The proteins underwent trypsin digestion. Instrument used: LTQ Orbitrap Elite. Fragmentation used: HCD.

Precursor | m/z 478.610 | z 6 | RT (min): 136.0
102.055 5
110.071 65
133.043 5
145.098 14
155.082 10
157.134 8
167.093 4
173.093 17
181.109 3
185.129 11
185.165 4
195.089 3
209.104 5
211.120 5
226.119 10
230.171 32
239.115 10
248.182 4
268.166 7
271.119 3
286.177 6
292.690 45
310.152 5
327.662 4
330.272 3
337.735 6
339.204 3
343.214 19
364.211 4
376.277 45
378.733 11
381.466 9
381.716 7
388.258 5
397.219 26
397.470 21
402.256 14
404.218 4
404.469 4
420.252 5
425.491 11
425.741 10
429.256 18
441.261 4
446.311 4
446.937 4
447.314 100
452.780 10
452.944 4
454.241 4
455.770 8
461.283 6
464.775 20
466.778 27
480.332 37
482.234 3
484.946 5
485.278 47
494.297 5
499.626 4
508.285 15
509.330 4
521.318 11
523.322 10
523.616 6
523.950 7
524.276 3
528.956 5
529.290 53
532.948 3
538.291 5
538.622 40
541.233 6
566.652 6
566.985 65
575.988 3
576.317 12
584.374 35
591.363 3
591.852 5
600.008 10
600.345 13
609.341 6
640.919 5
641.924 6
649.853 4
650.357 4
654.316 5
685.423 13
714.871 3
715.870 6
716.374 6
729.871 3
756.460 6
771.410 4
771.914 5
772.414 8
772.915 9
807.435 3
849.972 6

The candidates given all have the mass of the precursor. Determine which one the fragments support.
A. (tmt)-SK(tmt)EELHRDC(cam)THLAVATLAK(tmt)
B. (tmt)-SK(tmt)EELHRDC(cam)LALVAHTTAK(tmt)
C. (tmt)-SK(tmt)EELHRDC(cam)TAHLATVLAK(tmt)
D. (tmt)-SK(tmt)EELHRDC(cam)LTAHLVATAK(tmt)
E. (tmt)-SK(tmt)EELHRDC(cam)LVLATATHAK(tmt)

Pick E, (tmt)-SK(tmt)EELHRDC(cam)LVLATATHAK(tmt).

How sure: 99%
Fragment annotation: 102.055 -> Imm-E; 110.071 -> Imm-H; 133.043 -> Imm-C(cam); 145.098 -> AT-28 internal; 155.082 -> AT-18 internal; 157.134 -> LA-28 internal; 173.093 -> AT internal; 181.109 -> HA-28 internal; 185.129 -> LA internal; 209.104 -> HA internal; 211.120 -> TH-28 internal; 230.171 -> tag ion; 239.115 -> TH internal; 268.166 -> LAT-18 internal; 286.177 -> LAT internal; 292.690 -> y3^2; 310.152 -> ATH internal; 337.735 -> b2^2; 343.214 -> y4^2; 376.277 -> y1; 378.733 -> y5^2; 402.256 -> b3^2; 420.252 -> y6-18^2; 429.256 -> y6^2; 446.937 -> b7^3; 447.314 -> y2; 455.770 -> y7-18^2; 464.775 -> y7^2; 466.778 -> b4^2; 485.278 -> b8^3; 521.318 -> y8^2; 523.322 -> b5^2; 538.622 -> b9^3; 576.317 -> b10^3; 584.374 -> y3; 591.852 -> b6^2; 609.341 -> b11^3; 685.423 -> y4; 756.460 -> y5; 807.435 -> b9^2